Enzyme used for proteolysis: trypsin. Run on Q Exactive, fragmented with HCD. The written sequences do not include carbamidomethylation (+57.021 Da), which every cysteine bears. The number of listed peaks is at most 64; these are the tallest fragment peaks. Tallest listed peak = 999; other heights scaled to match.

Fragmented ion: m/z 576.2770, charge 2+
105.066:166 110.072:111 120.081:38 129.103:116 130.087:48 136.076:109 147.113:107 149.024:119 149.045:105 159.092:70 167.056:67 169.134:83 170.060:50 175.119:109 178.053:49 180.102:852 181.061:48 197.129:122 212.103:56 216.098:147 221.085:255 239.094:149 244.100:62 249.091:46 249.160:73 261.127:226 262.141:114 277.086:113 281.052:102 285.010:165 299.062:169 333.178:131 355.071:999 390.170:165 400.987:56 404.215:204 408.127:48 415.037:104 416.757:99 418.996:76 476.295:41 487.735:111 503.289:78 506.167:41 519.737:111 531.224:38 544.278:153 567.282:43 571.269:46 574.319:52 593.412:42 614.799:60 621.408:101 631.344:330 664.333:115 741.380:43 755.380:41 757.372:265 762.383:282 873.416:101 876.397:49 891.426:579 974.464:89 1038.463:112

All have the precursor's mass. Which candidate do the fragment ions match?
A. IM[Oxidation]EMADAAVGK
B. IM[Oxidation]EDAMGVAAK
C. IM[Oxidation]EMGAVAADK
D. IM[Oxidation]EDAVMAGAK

IM[Oxidation]EMGAVAADK, option C.

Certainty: confident
Annotation:
129.103  y1-H2O
130.087  y1-NH3
147.113  y1
197.129  b2-CH4SO
261.127  b2
262.141  y2
333.178  y3
390.170  b3
404.215  y4
408.127  int. M[Oxidation]EM
487.735  y10-CH4SO++
503.289  y5
519.737  y10++
544.278  parent-CH4SO++
574.319  y6
631.344  y7
755.380  b8-CH4SO
762.383  y8
873.416  y9-H2O
891.426  y9
974.464  y10-CH4SO
1038.463  y10